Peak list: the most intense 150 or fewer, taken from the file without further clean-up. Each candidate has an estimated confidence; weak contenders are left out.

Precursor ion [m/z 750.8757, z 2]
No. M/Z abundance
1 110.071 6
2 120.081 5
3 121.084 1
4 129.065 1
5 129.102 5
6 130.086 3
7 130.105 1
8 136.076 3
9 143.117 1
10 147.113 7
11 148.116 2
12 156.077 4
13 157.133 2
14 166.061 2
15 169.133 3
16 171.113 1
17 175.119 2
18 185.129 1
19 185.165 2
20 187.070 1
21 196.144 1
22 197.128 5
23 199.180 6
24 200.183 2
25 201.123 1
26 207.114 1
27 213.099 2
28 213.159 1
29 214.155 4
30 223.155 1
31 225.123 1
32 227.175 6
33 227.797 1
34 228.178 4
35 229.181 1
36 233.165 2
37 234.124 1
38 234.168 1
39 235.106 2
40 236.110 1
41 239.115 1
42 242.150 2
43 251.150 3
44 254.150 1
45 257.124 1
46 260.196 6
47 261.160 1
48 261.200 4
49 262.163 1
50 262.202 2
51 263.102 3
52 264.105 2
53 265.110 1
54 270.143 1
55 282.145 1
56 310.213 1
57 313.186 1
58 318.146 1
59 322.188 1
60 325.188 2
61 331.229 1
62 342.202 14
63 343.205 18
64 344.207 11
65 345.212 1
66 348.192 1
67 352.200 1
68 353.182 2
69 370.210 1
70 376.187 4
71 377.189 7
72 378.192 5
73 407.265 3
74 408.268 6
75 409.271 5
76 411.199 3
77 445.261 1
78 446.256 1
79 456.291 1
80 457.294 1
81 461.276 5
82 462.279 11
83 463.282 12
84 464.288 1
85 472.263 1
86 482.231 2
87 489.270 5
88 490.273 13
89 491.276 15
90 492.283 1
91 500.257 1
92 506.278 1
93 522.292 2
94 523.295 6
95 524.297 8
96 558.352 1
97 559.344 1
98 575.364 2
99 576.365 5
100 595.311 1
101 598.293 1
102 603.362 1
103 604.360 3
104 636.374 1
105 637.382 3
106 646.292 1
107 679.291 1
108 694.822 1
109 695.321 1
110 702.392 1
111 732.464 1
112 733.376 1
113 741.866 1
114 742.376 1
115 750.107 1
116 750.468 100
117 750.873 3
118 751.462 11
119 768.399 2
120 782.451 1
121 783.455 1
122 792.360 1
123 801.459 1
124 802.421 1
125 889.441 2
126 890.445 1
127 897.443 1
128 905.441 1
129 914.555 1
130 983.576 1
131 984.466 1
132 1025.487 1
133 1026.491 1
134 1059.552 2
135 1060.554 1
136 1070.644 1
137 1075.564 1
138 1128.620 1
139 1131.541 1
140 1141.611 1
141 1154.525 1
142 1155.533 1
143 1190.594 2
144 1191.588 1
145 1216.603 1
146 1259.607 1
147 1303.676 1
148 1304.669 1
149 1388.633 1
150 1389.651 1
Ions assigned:
| m/z | ion |
|---|---|
| 156.077 | y1 +H |
| 257.124 | y2 +T |
| 598.293 | y5 +NNL |
| 768.399 | y7 +GI |
| 897.443 | y8 +E |
| 984.466 | y9 +S |
| 1259.607 | y12 +GAF |
| 242.150 | b2 +QI |
| 370.210 | b4 +GA |
| 1131.541 | b11 |
| 239.115 | y2-H2O |
| 376.187 | y7-NH3++ |
| 225.123 | b2-NH3 |
| 282.145 | b3-NH3 |
| 352.200 | b4-H2O |
| 353.182 | b4-NH3 |
| 214.155 | a2 |
| 741.866 | p-H2O++ |
| 750.873 | p++ |
| 110.071 | Imm-H |
| 120.081 | Imm-F |
| 121.084 | Imm-F isotope |
Possible identities:
1) QIGAFSEGINNLTH: 80%
2) another sequence or form: 20%
Observed mass: 1499.737 Da

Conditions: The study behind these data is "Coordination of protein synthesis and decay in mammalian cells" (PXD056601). The specimen is from Mus musculus. For digestion, trypsin was used. MS instrument: Orbitrap Exploris 480 | fragmentation: HCD.